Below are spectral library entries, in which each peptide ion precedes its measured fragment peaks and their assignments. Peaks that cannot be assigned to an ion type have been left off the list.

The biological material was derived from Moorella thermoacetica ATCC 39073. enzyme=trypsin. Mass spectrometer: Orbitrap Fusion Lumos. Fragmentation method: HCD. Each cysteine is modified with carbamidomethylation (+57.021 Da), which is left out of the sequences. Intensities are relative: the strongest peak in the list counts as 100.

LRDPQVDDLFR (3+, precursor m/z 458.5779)
```
120.081/17 [immonium F]
158.093/11 [y1-NH3]
175.119/64 [y1]
253.165/16 [b2-NH3]
305.160/13 [y2-NH3]
305.670/15 [b5++]
322.188/31 [y2]
385.220/67 [b3]
435.271/61 [y3]
482.273/17 [b4]
550.301/57 [y4]
582.337/22 [a5]
610.332/92 [b5]
665.326/100 [y5]
764.396/50 [y6]
```
Confidence: 99%

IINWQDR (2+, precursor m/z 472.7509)
```
175.119/29 [y1]
199.181/43 [a2]
227.176/12 [b2]
341.219/6 [b3]
401.178/4 [y3-NH3]
418.205/9 [y3]
604.285/20 [y4]
701.300/15 [y5-NH3]
718.328/100 [y5]
```
Confidence: 99%

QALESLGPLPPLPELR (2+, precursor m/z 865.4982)
```
175.119/13 [y1]
200.104/13 [b2]
240.134/11 [int. SLG-H2O]
258.145/23 [int. SLG]
268.166/8 [int. LGP]
288.202/13 [y2]
296.161/11 [b3-NH3]
313.186/21 [b3]
511.252/11 [b5-H2O]
514.301/27 [y4]
724.431/11 [y6]
804.461/12 [y7-NH3]
821.488/91 [y7]
856.990/9 [p-NH3++]
1031.629/68 [y9]
1088.648/100 [y10]
1201.734/24 [y11]
1288.764/25 [y12]
1417.803/17 [y13]
```
Confidence: 99%

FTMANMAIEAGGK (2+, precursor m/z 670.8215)
```
120.081/53 [immonium F]
129.103/11 [y1-H2O]
130.087/5 [y1-NH3]
147.113/8 [y1]
175.090/10 [int. MA-CO]
186.089/10 [int. AN]
203.085/10 [int. MA]
204.134/9 [y2]
205.101/13 [int. TM-CO]
221.129/70 [a2]
231.113/49 [b2-H2O]
233.095/10 [int. TM]
246.091/8 [int. NM]
249.124/47 [b2]
261.156/29 [y3]
304.132/6 [int. TMA]
314.174/5 [y7-H2O++]
317.129/37 [int. MAN]
332.193/52 [y4]
362.154/35 [b3-H2O]
380.163/7 [b3]
388.166/11 [int. ANMA]
430.212/4 [int. NMAI]
443.225/15 [y5-H2O]
448.168/4 [int. MANM]
451.201/5 [b4]
461.236/56 [y5]
548.219/10 [b5-NH3]
565.247/4 [b5]
574.320/49 [y6]
645.357/89 [y7]
776.399/48 [y8]
873.412/9 [y9-NH3]
890.441/83 [y9]
944.451/9 [y10-NH3]
961.477/100 [y10]
1092.518/73 [y11]
1193.564/14 [y12]
```
Confidence: 99%